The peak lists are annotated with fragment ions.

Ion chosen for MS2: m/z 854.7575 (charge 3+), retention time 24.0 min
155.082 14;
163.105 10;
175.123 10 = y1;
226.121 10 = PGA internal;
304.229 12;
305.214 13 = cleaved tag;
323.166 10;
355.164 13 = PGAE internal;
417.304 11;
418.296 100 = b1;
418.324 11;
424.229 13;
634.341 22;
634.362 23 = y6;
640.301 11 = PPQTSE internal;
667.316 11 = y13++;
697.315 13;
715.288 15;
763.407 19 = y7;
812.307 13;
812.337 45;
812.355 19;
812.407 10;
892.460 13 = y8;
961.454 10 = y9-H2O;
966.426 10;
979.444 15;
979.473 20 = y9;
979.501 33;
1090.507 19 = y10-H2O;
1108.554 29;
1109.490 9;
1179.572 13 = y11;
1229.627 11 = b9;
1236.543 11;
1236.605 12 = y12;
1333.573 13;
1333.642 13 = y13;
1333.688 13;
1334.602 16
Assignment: [iTRAQ8plex]-LPPQTSEGDPGAESEEGTTTVR [very likely]
Chemical formula: C99[13C]7H172N29[15N]O43; Error: +4.2 ppm; Bond coverage: 9 of 21; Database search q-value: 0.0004; Protein match: RNA methyltransferase (MEPCE, A0ABI7WDY8); Location: 497-518; Measured neutral mass: 2561.251 Da; Residues whose order the peaks leave open: P2-D9, A12-E13, G17-V21

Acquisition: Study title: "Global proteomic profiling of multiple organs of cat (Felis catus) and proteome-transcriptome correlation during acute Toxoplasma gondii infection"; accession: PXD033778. Species: Felis catus. Sample details: time: 7 days post-infection. The proteins had been digested by trypsin. Data were collected on TripleTOF 5600.